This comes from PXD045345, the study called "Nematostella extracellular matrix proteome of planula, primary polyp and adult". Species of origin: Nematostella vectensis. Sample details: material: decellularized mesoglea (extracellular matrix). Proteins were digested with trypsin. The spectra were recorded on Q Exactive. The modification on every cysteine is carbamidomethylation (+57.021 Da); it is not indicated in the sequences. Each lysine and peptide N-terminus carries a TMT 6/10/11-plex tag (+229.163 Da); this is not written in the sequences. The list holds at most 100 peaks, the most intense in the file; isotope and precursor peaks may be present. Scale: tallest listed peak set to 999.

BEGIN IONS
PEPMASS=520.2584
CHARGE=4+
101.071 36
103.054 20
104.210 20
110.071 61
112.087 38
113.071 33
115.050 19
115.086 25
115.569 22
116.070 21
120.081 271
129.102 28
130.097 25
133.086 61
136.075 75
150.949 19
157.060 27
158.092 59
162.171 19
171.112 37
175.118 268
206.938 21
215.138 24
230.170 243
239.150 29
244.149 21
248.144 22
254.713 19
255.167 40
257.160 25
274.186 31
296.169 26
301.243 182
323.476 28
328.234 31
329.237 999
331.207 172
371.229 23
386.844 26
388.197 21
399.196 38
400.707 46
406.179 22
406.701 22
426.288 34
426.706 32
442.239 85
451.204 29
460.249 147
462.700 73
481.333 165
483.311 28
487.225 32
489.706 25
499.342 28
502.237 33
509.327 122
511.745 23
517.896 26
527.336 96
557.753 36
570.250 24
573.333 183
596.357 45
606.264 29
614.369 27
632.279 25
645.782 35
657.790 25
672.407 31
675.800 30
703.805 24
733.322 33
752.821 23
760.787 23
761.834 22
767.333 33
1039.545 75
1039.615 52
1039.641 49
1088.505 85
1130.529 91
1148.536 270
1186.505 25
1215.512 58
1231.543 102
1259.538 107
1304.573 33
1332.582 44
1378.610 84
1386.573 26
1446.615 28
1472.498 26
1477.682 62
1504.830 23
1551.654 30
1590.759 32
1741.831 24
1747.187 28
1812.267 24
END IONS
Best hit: VPTSNSDYQFVIEGVR with a calcium ion in place of two protons (+37.947 Da); the site is not settled
How sure: good
Other candidates: none
Source protein: MAM and LDL-receptor class A domain-containing protein (NEMVEDRAFT_v1g239043, A7RL31)
Peak annotations: 175.118 = y1, 274.186 = y2, 331.207 = y3, 460.249 = y4, 573.333 = y5, 672.407 = y6, 632.279 = y10^2, 675.800 = y11^2, 329.237 = b1, 426.288 = b2, 527.336 = b3, 614.369 = b4, 1259.538 = b9, 158.092 = y1-NH3, 257.160 = y2-NH3, 442.239 = y4-H2O, 1332.582 = y11-H2O, 1446.615 = y12-H2O, 767.333 = y13-H2O^2, 509.327 = b3-H2O, 596.357 = b4-H2O, 301.243 = a1, 499.342 = a3, 1231.543 = a9, 101.071 = immonium Q, 112.087 = immonium R-NH3, 120.081 = immonium F, 136.075 = immonium Y, 230.170 = tag ion